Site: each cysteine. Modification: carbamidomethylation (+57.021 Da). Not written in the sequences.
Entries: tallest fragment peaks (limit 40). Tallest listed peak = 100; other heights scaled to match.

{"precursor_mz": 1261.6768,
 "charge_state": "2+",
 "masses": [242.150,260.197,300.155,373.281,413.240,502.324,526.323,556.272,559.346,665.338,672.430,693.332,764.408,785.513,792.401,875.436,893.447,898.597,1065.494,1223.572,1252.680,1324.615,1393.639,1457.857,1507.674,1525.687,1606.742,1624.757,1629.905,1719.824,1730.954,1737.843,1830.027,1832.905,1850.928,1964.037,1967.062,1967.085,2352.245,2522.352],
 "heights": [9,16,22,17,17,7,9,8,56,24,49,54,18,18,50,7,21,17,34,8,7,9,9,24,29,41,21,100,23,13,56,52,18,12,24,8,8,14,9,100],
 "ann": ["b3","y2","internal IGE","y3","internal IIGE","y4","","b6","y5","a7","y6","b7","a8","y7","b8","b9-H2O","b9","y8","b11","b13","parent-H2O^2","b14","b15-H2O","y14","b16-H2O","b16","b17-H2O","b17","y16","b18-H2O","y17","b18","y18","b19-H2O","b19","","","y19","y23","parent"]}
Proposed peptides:
1. VAAAQDHVTGDGTTSNVLIIGELLK, near certain, 99%
Theoretical neutral mass: 2521.3388 Da
Error: +0.1 ppm
Matched intensity: 98%
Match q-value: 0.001
From protein: T-complex protein 1 subunit zeta-2 (Cct6b, Q61390)
Location: 80-104
Residues the ladder does not order: V1-A2, A4-D6, G10-D11, G12-T13, S15-N16, L24-K25

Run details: The sample was taken from Mus musculus. Sample details: material: testis; genotype: wild type; extract: PDCD5 immunoprecipitate. Digested with trypsin. These spectra were measured on Q Exactive Plus. The software merged each recognised isotope cluster into one peak at charge 1.